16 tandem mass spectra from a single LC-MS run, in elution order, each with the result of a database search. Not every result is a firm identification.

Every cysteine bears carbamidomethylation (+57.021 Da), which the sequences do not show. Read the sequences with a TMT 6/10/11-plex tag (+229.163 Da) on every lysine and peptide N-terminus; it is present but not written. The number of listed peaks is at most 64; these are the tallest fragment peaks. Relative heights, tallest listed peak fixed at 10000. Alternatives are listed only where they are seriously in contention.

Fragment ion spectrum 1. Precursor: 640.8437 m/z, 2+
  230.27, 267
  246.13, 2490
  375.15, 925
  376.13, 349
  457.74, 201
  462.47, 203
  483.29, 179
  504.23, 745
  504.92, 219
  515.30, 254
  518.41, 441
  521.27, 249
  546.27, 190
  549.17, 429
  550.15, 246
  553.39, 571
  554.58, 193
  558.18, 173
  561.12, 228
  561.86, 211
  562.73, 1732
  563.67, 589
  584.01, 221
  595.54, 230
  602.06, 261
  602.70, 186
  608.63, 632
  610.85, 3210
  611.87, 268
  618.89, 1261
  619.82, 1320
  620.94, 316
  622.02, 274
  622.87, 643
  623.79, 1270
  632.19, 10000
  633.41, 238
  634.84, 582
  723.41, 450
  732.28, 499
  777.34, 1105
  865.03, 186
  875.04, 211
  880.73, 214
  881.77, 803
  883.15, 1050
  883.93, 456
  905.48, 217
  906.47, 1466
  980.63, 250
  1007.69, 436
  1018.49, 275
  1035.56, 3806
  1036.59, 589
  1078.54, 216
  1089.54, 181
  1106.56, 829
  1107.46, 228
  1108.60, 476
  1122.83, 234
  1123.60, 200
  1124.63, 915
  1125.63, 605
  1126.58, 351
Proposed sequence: YRVEEEAR (0.85)
Mods: only the fixed ones; Intensity explained: 49%; Measured neutral mass: 1279.673 Da
Fragment assignments: [(246.13, "y2"), (375.15, "y3"), (504.23, "y4"), (521.27, "a2"), (632.19, "precursor-H2O++"), (732.28, "y6"), (777.34, "b4"), (906.47, "b5"), (1018.49, "b6-NH3"), (1035.56, "b6"), (1036.59, "b6 iso1"), (1078.54, "a7"), (1089.54, "b7-NH3"), (1106.56, "b7"), (1107.46, "b7 iso1")]

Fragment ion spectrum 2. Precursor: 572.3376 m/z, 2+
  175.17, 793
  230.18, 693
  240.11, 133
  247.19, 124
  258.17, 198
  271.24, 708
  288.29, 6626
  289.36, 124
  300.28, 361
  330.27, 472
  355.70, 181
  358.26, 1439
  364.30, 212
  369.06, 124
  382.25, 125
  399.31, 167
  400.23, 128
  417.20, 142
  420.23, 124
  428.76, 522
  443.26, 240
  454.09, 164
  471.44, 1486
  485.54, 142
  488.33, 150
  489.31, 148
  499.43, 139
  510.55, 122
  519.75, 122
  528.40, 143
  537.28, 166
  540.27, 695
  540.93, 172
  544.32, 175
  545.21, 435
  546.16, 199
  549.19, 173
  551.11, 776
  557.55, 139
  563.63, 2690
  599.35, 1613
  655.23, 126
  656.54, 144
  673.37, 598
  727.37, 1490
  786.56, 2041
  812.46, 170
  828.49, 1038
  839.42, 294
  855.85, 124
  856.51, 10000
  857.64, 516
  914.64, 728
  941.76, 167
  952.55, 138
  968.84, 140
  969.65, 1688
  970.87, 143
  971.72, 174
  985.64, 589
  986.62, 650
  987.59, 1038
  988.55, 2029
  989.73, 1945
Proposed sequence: QLQQELR (0.95)
Mods: only the fixed ones; Intensity explained: 69%; Measured neutral mass: 1142.661 Da
Fragment assignments: [(175.17, "y1"), (271.24, "y2-NH3"), (288.29, "y2"), (330.27, "a1"), (358.26, "b1"), (443.26, "a2"), (471.44, "b2"), (545.21, "y4"), (546.16, "y4 iso1"), (563.63, "precursor-H2O++"), (599.35, "b3"), (673.37, "y5"), (727.37, "b4"), (786.56, "y6"), (828.49, "a5"), (839.42, "b5-NH3"), (856.51, "b5"), (857.64, "b5 iso1"), (969.65, "b6")]

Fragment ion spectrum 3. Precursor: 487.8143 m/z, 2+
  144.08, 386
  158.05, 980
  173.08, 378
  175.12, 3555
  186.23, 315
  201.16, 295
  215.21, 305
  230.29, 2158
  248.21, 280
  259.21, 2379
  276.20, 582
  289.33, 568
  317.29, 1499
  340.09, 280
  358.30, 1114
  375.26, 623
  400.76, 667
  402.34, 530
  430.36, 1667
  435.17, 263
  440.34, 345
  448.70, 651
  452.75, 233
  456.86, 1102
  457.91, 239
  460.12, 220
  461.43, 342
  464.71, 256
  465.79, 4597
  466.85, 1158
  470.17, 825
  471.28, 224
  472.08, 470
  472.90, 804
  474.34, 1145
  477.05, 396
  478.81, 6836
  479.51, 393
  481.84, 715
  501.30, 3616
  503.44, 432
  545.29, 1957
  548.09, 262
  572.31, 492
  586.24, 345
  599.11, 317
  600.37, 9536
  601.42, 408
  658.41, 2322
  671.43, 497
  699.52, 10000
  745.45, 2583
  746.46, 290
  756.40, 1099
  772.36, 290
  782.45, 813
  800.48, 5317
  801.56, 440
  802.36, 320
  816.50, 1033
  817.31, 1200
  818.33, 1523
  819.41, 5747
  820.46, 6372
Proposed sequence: SLAVVTR (0.95)
Mods: only the fixed ones; Intensity explained: 58%; Measured neutral mass: 973.614 Da
Fragment assignments: [(158.05, "y1-NH3"), (175.12, "y1"), (259.21, "y2-NH3"), (276.20, "y2"), (317.29, "b1"), (358.30, "y3-NH3"), (375.26, "y3"), (402.34, "a2"), (430.36, "b2"), (474.34, "y4"), (478.81, "precursor-H2O++"), (501.30, "b3"), (545.29, "y5"), (600.37, "b4"), (601.42, "b4 iso1"), (658.41, "y6"), (671.43, "a5"), (699.52, "b5"), (782.45, "b6-H2O"), (800.48, "b6"), (801.56, "b6 iso1")]

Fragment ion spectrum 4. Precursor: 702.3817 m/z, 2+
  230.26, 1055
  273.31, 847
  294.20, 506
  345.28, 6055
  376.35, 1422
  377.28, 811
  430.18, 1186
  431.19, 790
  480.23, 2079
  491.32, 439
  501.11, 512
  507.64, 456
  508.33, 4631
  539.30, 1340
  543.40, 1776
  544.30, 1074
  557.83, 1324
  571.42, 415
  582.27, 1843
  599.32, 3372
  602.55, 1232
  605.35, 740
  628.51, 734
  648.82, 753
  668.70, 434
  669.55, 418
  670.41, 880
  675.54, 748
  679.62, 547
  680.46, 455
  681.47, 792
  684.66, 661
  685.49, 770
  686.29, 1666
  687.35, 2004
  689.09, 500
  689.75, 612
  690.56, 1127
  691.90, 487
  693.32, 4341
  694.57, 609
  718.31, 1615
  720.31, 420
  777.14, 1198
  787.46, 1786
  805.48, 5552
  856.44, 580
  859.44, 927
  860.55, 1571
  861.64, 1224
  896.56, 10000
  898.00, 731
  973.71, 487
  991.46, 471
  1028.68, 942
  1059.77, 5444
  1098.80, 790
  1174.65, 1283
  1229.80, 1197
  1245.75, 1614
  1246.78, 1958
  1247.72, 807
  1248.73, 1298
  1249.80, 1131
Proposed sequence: DYPLSPPVMR (0.90)
Mods: only the fixed ones; Intensity explained: 54%; Measured neutral mass: 1402.749 Da
Fragment assignments: [(345.28, "b1"), (480.23, "a2"), (491.32, "b2-NH3"), (508.33, "b2"), (582.27, "y5-NH3"), (599.32, "y5"), (605.35, "b3"), (686.29, "y6"), (693.32, "precursor-H2O++"), (718.31, "b4"), (787.46, "b5-H2O"), (805.48, "b5"), (896.56, "y8"), (1059.77, "y9"), (1098.80, "b8"), (1229.80, "b9")]

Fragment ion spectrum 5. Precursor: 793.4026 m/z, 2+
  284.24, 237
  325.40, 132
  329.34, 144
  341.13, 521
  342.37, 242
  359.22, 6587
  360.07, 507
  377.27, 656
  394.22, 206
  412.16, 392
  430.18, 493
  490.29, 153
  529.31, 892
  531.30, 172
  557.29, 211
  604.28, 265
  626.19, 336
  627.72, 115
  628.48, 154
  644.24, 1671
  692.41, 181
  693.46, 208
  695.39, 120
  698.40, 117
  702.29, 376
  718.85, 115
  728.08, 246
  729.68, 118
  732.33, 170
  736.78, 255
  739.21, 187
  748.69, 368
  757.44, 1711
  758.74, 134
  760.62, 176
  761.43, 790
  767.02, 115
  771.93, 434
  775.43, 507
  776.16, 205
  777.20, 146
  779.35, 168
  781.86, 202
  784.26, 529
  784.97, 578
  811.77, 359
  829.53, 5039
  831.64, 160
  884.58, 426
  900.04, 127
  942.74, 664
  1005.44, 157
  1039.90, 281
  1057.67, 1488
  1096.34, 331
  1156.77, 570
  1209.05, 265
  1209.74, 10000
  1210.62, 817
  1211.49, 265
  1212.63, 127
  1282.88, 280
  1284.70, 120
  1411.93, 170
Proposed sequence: unidentified
Measured neutral mass: 1584.791 Da

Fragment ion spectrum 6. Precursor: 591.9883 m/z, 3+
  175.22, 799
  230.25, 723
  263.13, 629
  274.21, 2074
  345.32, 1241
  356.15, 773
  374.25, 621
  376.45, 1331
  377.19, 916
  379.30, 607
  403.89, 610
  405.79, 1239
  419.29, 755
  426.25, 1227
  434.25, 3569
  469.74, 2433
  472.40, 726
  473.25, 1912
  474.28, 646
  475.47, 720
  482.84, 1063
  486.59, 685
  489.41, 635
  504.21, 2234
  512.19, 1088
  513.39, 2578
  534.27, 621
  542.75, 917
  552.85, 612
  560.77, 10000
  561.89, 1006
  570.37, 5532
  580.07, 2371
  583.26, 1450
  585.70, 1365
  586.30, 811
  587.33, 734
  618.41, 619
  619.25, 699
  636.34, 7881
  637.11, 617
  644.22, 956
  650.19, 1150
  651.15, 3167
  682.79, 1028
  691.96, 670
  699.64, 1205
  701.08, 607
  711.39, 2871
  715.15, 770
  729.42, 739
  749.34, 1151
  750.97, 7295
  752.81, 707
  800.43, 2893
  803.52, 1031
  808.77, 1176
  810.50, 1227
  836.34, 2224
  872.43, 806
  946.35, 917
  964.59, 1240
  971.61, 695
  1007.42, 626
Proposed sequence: FPIGIDVYDVGGHR (0.80)
Measured neutral mass: 1772.943 Da
Fragment assignments: [(175.22, "y1"), (377.19, "b1"), (426.25, "y4"), (434.25, "y12+++"), (486.59, "b7++"), (586.30, "precursor-H2O+++"), (644.22, "b4"), (651.15, "y12++"), (699.64, "y13++"), (800.43, "b13++"), (803.52, "y7"), (872.43, "b6"), (971.61, "b7")]

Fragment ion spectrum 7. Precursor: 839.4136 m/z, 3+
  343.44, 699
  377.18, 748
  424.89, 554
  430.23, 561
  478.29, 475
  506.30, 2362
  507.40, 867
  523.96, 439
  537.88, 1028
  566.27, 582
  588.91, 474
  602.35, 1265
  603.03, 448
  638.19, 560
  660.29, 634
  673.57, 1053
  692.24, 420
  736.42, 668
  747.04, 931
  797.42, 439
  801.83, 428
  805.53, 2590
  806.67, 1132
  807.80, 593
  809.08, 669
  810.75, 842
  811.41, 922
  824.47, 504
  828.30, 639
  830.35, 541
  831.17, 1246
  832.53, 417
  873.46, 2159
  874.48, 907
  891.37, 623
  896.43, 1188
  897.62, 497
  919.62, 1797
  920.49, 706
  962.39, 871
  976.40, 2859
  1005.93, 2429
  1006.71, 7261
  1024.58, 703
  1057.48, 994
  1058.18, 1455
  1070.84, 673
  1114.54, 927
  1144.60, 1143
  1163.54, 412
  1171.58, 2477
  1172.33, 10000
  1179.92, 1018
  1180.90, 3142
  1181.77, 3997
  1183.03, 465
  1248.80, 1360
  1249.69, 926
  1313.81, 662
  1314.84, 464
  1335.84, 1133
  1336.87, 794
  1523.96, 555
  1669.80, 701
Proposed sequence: none found
Measured neutral mass: 2515.219 Da

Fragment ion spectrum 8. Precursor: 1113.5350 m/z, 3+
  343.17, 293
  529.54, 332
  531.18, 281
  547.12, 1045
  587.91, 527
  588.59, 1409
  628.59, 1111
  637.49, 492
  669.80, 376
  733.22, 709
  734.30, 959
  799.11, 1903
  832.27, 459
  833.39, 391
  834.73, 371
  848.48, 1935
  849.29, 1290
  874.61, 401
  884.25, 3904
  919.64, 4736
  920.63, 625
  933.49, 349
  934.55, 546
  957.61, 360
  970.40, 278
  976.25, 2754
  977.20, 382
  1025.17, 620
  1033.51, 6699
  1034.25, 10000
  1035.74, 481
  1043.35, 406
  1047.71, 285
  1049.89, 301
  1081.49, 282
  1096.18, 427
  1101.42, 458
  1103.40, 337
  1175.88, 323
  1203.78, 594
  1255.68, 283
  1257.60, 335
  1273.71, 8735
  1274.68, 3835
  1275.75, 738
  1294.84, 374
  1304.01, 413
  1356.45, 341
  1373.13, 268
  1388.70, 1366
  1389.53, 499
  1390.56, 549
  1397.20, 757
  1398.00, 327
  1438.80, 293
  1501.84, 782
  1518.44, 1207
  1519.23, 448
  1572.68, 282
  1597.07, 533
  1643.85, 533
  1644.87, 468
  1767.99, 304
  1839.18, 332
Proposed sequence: unassigned
Measured neutral mass: 3337.583 Da

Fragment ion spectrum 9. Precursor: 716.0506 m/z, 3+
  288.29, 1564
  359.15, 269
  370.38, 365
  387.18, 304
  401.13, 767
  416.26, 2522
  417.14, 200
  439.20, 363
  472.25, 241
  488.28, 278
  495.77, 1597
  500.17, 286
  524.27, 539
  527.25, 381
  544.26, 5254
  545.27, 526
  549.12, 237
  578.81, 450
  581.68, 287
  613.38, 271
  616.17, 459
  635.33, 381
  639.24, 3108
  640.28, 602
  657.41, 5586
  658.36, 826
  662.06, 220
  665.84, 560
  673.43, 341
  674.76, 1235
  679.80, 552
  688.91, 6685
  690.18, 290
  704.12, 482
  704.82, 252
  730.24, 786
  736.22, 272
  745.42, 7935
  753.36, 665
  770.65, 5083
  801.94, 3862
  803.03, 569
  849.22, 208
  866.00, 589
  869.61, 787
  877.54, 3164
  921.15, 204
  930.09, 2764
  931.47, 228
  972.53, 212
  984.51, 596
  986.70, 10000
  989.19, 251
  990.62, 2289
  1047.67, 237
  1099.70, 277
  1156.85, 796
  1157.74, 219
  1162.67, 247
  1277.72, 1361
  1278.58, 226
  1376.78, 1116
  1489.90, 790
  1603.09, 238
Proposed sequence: QEQGGFLGDDVILQQIR isolated at M+1 (0.85)
Mods: only the fixed ones; Intensity explained: 34%; Measured neutral mass: 2145.130 Da (M+1 peak)
Fragment assignments: [(288.29, "y2"), (416.26, "y3"), (417.14, "y3 iso1"), (495.77, "b7++"), (544.26, "y4"), (545.27, "y4 iso1"), (578.81, "y10++"), (635.33, "y11++"), (639.24, "b10++"), (657.41, "y5"), (658.36, "y5 iso1"), (770.65, "y6"), (869.61, "y7"), (972.53, "b7-NH3"), (984.51, "y8"), (1099.70, "y9")]

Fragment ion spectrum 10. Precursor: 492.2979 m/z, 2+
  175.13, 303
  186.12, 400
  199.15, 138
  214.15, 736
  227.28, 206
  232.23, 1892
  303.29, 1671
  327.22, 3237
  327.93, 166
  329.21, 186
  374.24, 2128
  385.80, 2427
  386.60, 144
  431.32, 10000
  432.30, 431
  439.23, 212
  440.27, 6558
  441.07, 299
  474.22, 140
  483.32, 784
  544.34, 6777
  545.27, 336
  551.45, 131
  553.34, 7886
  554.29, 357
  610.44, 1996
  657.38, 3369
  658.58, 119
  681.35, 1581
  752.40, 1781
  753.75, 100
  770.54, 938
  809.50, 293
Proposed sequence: not identified
Measured neutral mass: 982.581 Da

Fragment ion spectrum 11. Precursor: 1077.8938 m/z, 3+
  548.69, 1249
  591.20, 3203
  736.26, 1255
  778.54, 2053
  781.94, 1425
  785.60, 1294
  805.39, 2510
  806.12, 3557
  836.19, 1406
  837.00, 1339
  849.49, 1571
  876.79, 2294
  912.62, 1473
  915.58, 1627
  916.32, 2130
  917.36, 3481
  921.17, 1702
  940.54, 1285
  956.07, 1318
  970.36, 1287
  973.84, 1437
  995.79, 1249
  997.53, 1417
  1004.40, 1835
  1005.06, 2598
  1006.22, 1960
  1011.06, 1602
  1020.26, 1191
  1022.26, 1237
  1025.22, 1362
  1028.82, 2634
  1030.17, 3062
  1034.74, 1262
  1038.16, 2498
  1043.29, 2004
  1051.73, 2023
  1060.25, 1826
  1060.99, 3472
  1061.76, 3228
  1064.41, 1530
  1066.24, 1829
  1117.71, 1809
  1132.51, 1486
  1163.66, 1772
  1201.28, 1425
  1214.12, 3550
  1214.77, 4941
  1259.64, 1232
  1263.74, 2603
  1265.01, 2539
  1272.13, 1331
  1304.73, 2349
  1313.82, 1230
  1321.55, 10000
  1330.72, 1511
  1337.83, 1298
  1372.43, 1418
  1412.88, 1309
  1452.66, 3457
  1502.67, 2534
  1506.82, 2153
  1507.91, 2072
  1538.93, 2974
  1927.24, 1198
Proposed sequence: VFDVDAAGLPERPEPNAFVAEAVQAYAR (0.45)
Measured neutral mass: 3230.660 Da
Fragment assignments: [(591.20, "b3"), (778.54, "y7"), (805.39, "b5"), (995.79, "b17-H2O++"), (1004.40, "b8 or b17++"), (1117.71, "b9"), (1214.12, "y23++"), (1214.77, "b10"), (1272.13, "y24++"), (1321.55, "y25++"), (1452.66, "y27++"), (1506.82, "y14"), (1507.91, "y14 iso1")]

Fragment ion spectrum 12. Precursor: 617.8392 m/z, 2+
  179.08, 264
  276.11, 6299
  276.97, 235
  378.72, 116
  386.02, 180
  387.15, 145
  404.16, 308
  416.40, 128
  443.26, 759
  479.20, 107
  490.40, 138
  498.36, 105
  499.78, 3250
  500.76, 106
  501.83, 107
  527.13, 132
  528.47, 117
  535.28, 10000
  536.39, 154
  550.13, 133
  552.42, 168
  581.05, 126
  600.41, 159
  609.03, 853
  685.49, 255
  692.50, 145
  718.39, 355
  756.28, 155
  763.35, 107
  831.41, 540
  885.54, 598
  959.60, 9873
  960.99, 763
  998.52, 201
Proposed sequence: no confident match
Measured neutral mass: 1233.664 Da

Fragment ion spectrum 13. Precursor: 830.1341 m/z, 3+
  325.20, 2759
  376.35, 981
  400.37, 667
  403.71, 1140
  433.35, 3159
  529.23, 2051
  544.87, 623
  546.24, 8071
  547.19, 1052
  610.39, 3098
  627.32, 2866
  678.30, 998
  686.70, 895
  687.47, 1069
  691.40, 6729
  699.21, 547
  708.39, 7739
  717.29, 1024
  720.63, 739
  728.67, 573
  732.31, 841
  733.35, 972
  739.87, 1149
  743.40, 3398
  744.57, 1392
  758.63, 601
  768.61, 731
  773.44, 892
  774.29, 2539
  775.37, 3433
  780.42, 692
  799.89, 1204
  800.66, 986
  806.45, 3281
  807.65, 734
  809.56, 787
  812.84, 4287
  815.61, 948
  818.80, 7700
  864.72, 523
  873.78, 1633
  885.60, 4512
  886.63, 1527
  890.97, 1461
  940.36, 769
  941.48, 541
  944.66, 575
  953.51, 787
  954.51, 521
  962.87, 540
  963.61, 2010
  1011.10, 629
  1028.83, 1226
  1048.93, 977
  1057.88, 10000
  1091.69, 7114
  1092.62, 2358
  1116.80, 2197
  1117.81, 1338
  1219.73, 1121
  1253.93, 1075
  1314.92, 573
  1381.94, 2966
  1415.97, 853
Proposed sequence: VEDAVPLYPLGNTGTWLGK (0.90)
Mods: only the fixed ones; Intensity explained: 23%; Measured neutral mass: 2487.380 Da
Fragment assignments: [(376.35, "y1"), (433.35, "y2"), (546.24, "y3"), (547.19, "y3 iso1"), (732.31, "y4"), (743.40, "b5"), (744.57, "b5 iso1"), (768.61, "y12++"), (799.89, "b13++"), (815.61, "y5-H2O"), (864.72, "y14-H2O++"), (873.78, "y14++"), (953.51, "b7"), (954.51, "b7 iso1"), (1028.83, "b17++"), (1116.80, "b8"), (1117.81, "b8 iso1")]

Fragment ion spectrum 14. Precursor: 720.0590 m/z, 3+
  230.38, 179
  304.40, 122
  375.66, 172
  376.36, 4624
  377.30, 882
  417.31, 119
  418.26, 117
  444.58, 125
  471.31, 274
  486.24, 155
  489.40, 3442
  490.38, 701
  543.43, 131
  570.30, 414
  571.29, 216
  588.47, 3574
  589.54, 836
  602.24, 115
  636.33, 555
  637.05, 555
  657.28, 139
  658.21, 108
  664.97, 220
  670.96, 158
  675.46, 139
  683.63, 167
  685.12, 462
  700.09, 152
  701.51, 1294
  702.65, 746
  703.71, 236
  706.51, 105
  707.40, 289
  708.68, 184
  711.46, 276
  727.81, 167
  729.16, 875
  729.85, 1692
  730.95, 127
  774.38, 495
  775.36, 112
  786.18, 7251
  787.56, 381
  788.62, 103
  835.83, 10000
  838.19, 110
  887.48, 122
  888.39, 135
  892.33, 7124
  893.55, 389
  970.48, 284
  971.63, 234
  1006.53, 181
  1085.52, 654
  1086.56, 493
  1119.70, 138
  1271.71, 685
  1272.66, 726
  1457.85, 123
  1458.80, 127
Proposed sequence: NEEGDPVDWWIVLK (0.99)
Mods: only the fixed ones; Intensity explained: 82%; Measured neutral mass: 2157.155 Da
Fragment assignments: [(376.36, "y1"), (377.30, "y1 iso1"), (471.31, "y2-H2O"), (489.40, "y2"), (490.38, "y2 iso1"), (588.47, "y3"), (589.54, "y3 iso1"), (636.33, "b9++"), (701.51, "y4"), (702.65, "y4 iso1"), (729.16, "b10++"), (774.38, "b5"), (775.36, "b5 iso1"), (786.18, "b11++"), (835.83, "b12++"), (892.33, "b13++"), (970.48, "b7"), (1085.52, "b8"), (1086.56, "b8 iso1"), (1271.71, "b9")]

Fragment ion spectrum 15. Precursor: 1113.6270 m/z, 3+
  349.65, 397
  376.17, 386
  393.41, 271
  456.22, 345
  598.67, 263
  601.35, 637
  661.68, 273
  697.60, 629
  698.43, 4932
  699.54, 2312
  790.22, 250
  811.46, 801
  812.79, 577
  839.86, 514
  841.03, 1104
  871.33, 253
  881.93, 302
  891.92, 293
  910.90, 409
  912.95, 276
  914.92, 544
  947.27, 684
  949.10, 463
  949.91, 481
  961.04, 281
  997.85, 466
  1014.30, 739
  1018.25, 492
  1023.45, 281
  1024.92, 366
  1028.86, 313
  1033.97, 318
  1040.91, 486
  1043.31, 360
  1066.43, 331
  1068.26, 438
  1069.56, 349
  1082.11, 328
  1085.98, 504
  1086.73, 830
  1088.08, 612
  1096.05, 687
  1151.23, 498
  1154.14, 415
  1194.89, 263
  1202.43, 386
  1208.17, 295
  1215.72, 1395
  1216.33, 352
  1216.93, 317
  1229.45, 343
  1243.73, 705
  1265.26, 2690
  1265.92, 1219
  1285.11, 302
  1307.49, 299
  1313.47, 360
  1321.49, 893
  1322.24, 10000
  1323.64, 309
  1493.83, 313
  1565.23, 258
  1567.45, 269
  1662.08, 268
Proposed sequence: RLPLSDGLLQAVADTLYDEEVLPPQK (0.99)
Mods: only the fixed ones; Intensity explained: 25%; Measured neutral mass: 3337.859 Da
Fragment assignments: [(376.17, "y1"), (601.35, "y3"), (698.43, "y4"), (699.54, "y4 iso1"), (811.46, "y5"), (839.86, "b14++"), (947.27, "b16++"), (1085.98, "b18++"), (1194.89, "b9"), (1321.49, "b22++")]

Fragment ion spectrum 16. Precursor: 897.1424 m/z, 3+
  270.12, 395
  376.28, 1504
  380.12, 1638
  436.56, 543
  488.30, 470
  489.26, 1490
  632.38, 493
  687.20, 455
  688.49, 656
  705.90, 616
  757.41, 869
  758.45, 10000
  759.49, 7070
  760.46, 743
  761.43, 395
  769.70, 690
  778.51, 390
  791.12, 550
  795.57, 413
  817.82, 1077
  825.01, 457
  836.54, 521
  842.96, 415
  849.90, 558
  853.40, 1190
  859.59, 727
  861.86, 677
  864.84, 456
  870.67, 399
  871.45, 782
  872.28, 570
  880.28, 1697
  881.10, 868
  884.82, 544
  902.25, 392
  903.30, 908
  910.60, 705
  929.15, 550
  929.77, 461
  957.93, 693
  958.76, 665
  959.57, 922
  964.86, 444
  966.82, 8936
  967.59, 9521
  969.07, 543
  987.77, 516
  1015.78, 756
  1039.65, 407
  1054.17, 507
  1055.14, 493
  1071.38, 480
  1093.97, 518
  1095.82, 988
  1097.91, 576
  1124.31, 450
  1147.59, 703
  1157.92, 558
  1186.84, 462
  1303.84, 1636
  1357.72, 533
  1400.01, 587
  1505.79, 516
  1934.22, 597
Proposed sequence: not identified
Measured neutral mass: 2688.405 Da

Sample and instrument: Taxon: Paratrimastix pyriformis. Recorded for this sample: material: cells; tmt channels: differential centrifugation subcellular fractions (LOPIT). Digest: trypsin. Recorded with CID fragmentation (instrument: Orbitrap Fusion). Expect fragment mass errors of up to 0.5 m/z.